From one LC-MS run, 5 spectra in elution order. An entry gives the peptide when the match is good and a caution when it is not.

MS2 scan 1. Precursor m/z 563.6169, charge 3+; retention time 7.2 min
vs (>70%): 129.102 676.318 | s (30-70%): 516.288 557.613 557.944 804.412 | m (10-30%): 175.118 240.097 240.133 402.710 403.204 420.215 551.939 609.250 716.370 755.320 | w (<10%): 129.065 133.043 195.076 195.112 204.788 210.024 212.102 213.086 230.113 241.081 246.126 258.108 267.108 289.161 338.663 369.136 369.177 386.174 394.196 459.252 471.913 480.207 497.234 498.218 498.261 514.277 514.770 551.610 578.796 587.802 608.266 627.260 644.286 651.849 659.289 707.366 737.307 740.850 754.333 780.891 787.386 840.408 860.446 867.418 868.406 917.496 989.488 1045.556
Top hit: QEEKEQIKC(cam)LNNR
Conf.: confident, 99%
Alternatives: nothing close
Interpreted peaks:
| m/z | ion |
|---|---|
| 676.318 | y_5 |
| 557.944 | prec-NH3^3+ |
| 557.613 | prec-H2O^3+ |
| 804.412 | y_6 |
| 516.288 | y_4 |
| 403.204 | y_3 |
| 175.118 | y_1 |
| 402.710 | y_6^2+ |
| 755.320 | b_6-NH3 |
| 716.370 | y_11^2+ |
| 240.097 | b_2-H2O |
| 917.496 | y_7 |
| 241.081 | b_2-NH3 |
| 651.849 | y_10^2+ |
| 627.260 | b_5-NH3 |
| 587.802 | y_9^2+ |
| 754.333 | b_6-H2O |
| 659.289 | y_5-NH3 |
| 258.108 | b_2 |
| 868.406 | b_7-NH3 |
| 514.770 | y_8-NH3^2+ |
| 644.286 | b_5 |
| 867.418 | b_7-H2O |
| 230.113 | a_2 |
| 707.366 | y_11-H2O^2+ |
| 578.796 | y_9-H2O^2+ |
| 369.136 | b_3-H2O |
| 133.043 | immonium C(cam) |
| 386.174 | y_3-NH3 |
| 498.218 | b_4-NH3 |
| 289.161 | y_2 |
| 394.196 | y_6-NH3^2+ |
| 787.386 | y_6-NH3 |
| 498.261 | b_8-H2O^2+ |
| 1045.556 | y_8 |
| 497.234 | b_4-H2O |
| 780.891 | y_12^2+ |
| 459.252 | y_7^2+ |
| 338.663 | y_5^2+ |

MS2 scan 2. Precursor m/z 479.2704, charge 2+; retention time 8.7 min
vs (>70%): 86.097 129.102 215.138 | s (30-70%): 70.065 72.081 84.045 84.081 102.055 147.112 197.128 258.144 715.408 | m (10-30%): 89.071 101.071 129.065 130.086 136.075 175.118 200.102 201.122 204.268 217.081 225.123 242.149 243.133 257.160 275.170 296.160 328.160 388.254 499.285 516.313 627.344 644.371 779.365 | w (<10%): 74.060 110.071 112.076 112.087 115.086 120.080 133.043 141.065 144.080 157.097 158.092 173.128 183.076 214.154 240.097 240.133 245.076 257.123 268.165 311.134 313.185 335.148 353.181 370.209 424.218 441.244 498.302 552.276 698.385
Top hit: ELAQQIQK
Conf.: confident, 98%
Alternatives: nothing close
Interpreted peaks:
| m/z | ion |
|---|---|
| 86.097 | immonium L/I |
| 215.138 | a_2 |
| 129.102 | y_1-H2O |
| 84.081 | immonium K-NH3 |
| 84.045 | immonium E-H2O |
| 147.112 | y_1 |
| 102.055 | a_1 |
| 258.144 | y_2-NH3 |
| 715.408 | y_6 |
| 130.086 | y_1-NH3 |
| 101.071 | immonium Q |
| 200.102 | AQ internal |
| 275.170 | y_2 |
| 328.160 | AQQ internal |
| 627.344 | y_5-NH3 |
| 516.313 | y_4 |
| 388.254 | y_3 |
| 257.160 | y_2-H2O |
| 225.123 | b_2-H2O |
| 499.285 | y_4-NH3 |
| 243.133 | b_2 |
| 242.149 | QI internal |
| 644.371 | y_5 |
| 296.160 | b_3-H2O |
| 441.244 | LAQQ internal |
| 257.123 | QQ internal |
| 313.185 | LAQ internal |
| 498.302 | y_4-H2O |
| 424.218 | b_4-H2O |
| 698.385 | y_6-NH3 |
| 552.276 | b_5-H2O |
| 370.209 | QQI internal |
| 214.154 | QI-CO internal |

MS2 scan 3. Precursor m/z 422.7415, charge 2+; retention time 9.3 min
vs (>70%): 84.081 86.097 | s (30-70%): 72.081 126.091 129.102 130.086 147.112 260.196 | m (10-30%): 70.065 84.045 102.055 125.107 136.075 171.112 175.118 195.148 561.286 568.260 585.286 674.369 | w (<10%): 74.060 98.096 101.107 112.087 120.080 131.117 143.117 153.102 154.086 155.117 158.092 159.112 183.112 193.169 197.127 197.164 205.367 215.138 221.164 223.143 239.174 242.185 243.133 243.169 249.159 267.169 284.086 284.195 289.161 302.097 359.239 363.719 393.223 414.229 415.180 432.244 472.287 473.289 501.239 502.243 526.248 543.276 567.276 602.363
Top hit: IADLGDIK
Conf.: tentative, 60%
Alternatives: nothing close
Interpreted peaks:
| m/z | ion |
|---|---|
| 84.081 | immonium K-NH3 |
| 86.097 | immonium L/I |
| 129.102 | y_1-H2O |
| 260.196 | y_2 |
| 147.112 | y_1 |
| 130.086 | y_1-NH3 |
| 585.286 | b_6 |
| 242.185 | y_2-H2O |
| 414.229 | prec-NH3^2+ |
| 432.244 | y_4 |
| 101.107 | immonium K |
| 567.276 | b_6-H2O |
| 243.169 | y_2-NH3 |

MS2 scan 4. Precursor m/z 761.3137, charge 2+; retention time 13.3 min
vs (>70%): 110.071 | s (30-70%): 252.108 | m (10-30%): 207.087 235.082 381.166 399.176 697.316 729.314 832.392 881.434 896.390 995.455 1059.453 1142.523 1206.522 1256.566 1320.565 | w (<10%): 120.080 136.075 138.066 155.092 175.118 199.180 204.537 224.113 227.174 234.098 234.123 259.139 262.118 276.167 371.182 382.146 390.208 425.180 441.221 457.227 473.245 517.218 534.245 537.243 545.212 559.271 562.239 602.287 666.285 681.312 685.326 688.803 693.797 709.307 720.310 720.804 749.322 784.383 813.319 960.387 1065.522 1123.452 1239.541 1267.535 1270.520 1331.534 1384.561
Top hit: HNFYFM(ox)EM(ox)NTR
Conf.: confident, 99%
Alternatives: nothing close
Interpreted peaks:
| m/z | ion |
|---|---|
| 110.071 | immonium H |
| 252.108 | b_2 |
| 381.166 | b_3-H2O |
| 1206.522 | y_9-CH4SO |
| 235.082 | b_2-NH3 |
| 1320.565 | y_10-CH4SO |
| 1059.453 | y_8-CH4SO |
| 729.314 | prec-CH4SO^2+ |
| 896.390 | y_7-CH4SO |
| 399.176 | b_3 |
| 175.118 | y_1 |
| 234.123 | NF-CO internal |
| 224.113 | a_2 |
| 749.322 | y_6-CH4SO |
| 562.239 | b_4 |
| 473.245 | y_4-CH4SO |
| 262.118 | NF internal |
| 136.075 | immonium Y |
| 960.387 | y_7 |
| 534.245 | a_4 |
| 1123.452 | y_8 |
| 1270.520 | y_9 |
| 382.146 | b_3-NH3 |
| 259.139 | y_2-NH3 |
| 602.287 | y_5-CH4SO |
| 120.080 | immonium F |
| 425.180 | NFY internal |
| 1384.561 | y_10 |
| 666.285 | y_5 |
| 234.098 | b_2-H2O |
| 390.208 | y_3 |
| 681.312 | a_5 |
| 813.319 | y_6 |
| 709.307 | b_5 |
| 537.243 | y_4 |
| 371.182 | a_3 |
| 545.212 | b_4-NH3 |
| 276.167 | y_2 |

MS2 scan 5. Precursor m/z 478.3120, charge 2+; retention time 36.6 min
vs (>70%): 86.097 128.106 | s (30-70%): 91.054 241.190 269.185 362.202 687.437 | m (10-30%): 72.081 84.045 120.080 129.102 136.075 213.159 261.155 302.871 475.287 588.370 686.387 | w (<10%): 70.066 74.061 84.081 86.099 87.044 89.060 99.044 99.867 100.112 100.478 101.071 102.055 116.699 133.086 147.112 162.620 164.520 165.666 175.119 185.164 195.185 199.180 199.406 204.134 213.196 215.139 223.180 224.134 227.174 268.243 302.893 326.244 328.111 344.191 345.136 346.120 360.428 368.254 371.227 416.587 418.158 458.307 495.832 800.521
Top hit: unknown

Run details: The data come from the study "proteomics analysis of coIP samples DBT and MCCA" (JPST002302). Sample species: Mus musculus. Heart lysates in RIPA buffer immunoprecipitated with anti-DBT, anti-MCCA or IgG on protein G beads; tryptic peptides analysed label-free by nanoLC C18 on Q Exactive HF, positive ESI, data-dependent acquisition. Sample conditions: genotype: wild type; treatment: anti-MCCA antibody pull-down. The enzyme used for digestion was trypsin. Fragmentation type: HCD.